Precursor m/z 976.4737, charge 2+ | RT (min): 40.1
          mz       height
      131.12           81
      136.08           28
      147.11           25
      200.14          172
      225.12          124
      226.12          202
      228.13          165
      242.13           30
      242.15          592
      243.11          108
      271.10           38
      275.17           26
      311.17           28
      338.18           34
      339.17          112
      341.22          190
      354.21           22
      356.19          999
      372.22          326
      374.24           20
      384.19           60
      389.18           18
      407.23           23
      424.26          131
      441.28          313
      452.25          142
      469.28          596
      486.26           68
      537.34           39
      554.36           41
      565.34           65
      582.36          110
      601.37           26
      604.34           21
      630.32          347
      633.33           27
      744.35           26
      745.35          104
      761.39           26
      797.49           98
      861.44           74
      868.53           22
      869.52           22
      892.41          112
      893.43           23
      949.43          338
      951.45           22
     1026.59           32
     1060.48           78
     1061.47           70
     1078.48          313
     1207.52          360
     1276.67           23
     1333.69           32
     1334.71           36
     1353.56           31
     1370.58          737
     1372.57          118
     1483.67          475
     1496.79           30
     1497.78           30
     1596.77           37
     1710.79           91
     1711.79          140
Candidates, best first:
* IQNIIYEEGFDGSNPQK	99%
Modifications: none | Molecular formula: C86H130N22O30 | Monoisotopic mass: 1950.9323 Da | Precursor mass error: +0.3 ppm | Explained intensity: 85% | Backbone bonds with an ion: 14 of 16 | Protein: Elongator complex protein 4 (ELP4, Q96EB1)
Peak labels: 136.08 [imm. Y], 147.11 [y(1)], 200.14 [internal-NI-CO], 225.12 [b(2)-NH3], 226.12 [internal-PQ], 228.13 [internal-NI], 242.15 [b(2)], 243.11 [internal-QN], 275.17 [y(2)], 338.18 [b(3)-H2O], 339.17 [b(3)-NH3], 341.22 [internal-NII], 356.19 [b(3)], 372.22 [y(3)], 441.28 [a(4)], 452.25 [b(4)-NH3], 469.28 [b(4)], 486.26 [y(4)], 554.36 [a(5)], 565.34 [b(5)-NH3], 582.36 [b(5)], 630.32 [y(6)], 745.35 [y(7)], 892.41 [y(8)], 949.43 [y(9)], 1078.48 [y(10)], 1207.52 [y(11)], 1353.56 [y(12)-NH3], 1370.58 [y(12)], 1483.67 [y(13)], 1710.79 [y(15)], 1711.79 [y(15) 13C]

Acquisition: The sample was taken from Homo sapiens. Tandem mass spectra were obtained by HCD.